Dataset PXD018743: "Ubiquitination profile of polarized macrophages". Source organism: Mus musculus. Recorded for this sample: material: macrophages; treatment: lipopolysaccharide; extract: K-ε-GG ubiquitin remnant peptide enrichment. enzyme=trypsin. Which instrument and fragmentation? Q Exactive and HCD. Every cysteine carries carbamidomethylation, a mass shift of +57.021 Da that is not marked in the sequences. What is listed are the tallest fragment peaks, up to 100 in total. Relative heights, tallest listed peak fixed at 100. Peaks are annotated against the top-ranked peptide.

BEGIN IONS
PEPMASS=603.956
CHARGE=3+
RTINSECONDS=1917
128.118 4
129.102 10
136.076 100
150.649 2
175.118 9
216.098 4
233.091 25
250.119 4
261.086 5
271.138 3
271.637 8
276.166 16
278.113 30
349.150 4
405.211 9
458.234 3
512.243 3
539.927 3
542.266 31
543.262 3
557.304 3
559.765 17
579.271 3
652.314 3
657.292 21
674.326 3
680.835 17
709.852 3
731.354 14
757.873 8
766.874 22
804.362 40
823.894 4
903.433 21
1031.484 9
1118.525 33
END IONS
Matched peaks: 175.12 -> y1 +R, 276.17 -> y2 +T, 405.21 -> y3 +E, 542.27 -> y4 +H, 271.64 -> y4^2, 657.29 -> y5 +D, 804.36 -> y6 +F, 903.43 -> y7 +V, 1031.48 -> y8 +Q, 1118.53 -> y9 +S, 559.77 -> y9^2, 680.84 -> y10^2 +K[+114.0429], 731.35 -> y11^2 +T, 766.87 -> y12^2 +A, 823.89 -> y13^2 +N, 278.11 -> b2 +YN, 349.15 -> b3 +A, 757.87 -> y12-18^2, 261.09 -> b2-17, 674.33 -> b5-18, 250.12 -> a2, 216.10 -> internal-SQ, 458.23 -> internal-K[+114.0429]SQ, 557.30 -> internal-K[+114.0429]SQV, 136.08 -> imm. Y
Suggested sequence: YNATK[+114.0429]SQVFDHETR [0.99]
Chemical formula: C77H116N24O27
Monoisotopic mass: 1808.8442 Da
Intensity explained: 88%
Bond coverage: 13 of 13
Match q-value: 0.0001
Precursor neutral mass: 1808.846 Da